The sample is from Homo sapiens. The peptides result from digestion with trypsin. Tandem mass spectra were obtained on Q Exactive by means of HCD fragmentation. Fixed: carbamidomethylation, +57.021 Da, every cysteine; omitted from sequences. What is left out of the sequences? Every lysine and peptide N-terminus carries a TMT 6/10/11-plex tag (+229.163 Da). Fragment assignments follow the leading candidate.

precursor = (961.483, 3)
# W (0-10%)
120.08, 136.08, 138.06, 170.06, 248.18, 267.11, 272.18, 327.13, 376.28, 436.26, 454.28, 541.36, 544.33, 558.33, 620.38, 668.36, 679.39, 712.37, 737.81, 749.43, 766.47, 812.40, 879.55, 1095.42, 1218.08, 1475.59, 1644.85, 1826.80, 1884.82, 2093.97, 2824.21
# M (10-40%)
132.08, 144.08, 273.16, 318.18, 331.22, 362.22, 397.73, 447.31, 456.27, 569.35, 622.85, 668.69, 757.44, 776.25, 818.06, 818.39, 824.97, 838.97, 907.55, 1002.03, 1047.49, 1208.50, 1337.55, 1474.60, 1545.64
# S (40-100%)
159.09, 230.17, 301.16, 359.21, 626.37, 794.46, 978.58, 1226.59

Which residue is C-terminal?
Leucine or isoleucine, i.e. L/I.

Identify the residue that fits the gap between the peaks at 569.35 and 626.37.
The separation is 57.02, consistent with glycine (G) at residue mass 57.02.

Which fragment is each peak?
318.18  y2
359.21  b1
456.27  b2
569.35  b3
626.37  b4
794.46  b6
907.55  b7
978.58  b8
558.33  b9²⁺
622.85  b10²⁺
679.39  b11²⁺
757.44  b12²⁺
838.97  b13²⁺
1002.03  b17²⁺
1226.59  b21²⁺
1218.08  b21-NH3²⁺
331.22  a1
541.36  a3
766.47  a6
879.55  a7
267.11  HE internal
327.13  PGGD internal
436.26  PLGPA internal
136.08  imm(Y)
159.09  imm(W)
230.17  tag ion

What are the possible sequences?
EPLGPALAHELRYPGGDCSSDIWI
Estimated confidence: almost certain

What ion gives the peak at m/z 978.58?
That peak, m/z 978.58, is b8: the first 8 residues (EPLGPALA), charge 1+.